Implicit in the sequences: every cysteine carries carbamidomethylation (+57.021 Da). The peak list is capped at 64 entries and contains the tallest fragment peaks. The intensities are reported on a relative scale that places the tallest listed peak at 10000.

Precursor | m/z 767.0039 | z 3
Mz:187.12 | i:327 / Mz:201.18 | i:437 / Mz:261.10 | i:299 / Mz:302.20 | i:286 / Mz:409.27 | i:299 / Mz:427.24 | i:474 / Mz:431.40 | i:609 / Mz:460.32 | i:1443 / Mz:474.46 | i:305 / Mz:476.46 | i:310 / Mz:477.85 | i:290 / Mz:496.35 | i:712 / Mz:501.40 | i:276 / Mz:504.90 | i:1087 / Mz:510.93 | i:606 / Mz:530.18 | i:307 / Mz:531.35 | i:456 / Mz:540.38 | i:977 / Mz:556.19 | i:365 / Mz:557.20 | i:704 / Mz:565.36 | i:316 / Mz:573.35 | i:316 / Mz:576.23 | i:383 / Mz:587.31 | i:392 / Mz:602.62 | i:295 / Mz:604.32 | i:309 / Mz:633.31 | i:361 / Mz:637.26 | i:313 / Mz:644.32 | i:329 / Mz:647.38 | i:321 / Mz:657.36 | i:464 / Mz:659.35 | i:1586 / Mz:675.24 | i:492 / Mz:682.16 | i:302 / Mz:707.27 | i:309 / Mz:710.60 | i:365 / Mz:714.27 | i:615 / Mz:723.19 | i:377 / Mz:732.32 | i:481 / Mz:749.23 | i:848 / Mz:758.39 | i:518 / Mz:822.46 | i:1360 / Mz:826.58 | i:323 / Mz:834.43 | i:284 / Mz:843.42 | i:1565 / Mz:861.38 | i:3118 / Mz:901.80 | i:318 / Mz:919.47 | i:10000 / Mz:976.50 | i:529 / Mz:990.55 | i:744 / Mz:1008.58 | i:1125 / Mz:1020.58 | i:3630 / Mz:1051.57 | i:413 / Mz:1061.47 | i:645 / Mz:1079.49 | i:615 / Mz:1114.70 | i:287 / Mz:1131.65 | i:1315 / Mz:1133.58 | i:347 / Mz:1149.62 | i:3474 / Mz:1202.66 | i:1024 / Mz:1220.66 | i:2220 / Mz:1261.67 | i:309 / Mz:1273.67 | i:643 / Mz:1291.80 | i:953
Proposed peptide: QVDTCAGEFAAETPYYYSAR (secure, 99%)
PTMs: only the fixed ones | Chemical formula: C101H143N25O35S | Calculated monoisotopic mass: 2297.9899 Da | Backbone bonds with an ion: 11 of 19 | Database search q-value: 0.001 | Observed mass: 2297.990 Da | Stretches of unproven order: Q1-C5, A6-G7, Y17-R20
Matched peaks: 427.24 (b4-17) | 460.32 (y7(2+)) | 496.35 (y4) | 504.90 (b9(2+)) | 510.93 (y8(2+)) | 531.35 (b10-18(2+)) | 540.38 (b10(2+)) | 587.31 (b5-17) | 604.32 (b5) | 647.38 (a6) | 657.36 (b6-18) | 659.35 (y5) | 732.32 (b7) | 822.46 (y6) | 843.42 (b8-18) | 861.38 (b8) | 919.47 (y7) | 990.55 (b9-18) | 1008.58 (b9) | 1020.58 (y8) | 1079.49 (b10) | 1131.65 (y9-18) | 1133.58 (b11-17) | 1149.62 (y9) | 1202.66 (y10-18) | 1220.66 (y10) | 1273.67 (y11-18) | 1291.80 (y11)

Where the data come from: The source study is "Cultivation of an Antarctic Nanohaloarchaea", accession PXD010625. Digestion of the proteins employed trypsin. Measurements were performed with Orbitrap Fusion Lumos as the instrument. Fragment masses are of low resolution, good to about 0.5 m/z.